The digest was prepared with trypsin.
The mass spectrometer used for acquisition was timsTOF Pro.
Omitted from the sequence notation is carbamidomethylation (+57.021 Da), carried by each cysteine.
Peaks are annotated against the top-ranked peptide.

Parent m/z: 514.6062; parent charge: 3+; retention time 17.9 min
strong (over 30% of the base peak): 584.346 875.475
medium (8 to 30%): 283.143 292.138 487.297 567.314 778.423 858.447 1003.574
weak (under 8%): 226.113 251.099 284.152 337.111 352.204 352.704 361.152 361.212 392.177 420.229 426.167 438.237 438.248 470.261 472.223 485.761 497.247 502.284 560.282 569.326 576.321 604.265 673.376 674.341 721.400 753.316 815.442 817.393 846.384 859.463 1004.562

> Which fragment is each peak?
| m/z | ion |
|---|---|
| 487.297 | y4 |
| 584.346 | y5 +P |
| 721.400 | y6 +H |
| 361.212 | y6(2+) |
| 778.423 | y7 +G |
| 875.475 | y8 +P |
| 438.248 | y8(2+) |
| 1003.574 | y9 +K |
| 502.284 | y9(2+) |
| 392.177 | b3 +IDY |
| 470.261 | y4-NH3 |
| 567.314 | y5-NH3 |
| 858.447 | y8-NH3 |
| 292.138 | PGH internal |
| 420.229 | KPGH internal |

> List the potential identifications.
IDYFKPGHPQALR, probability 99%

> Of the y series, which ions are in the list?
y4, y5, y6, y7, y8 and y9.

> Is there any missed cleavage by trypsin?
Missed cleavages: none.

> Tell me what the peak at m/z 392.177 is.
m/z 392.177 is b3: the first 3 residues (IDY), charge 1+.

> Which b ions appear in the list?
b3.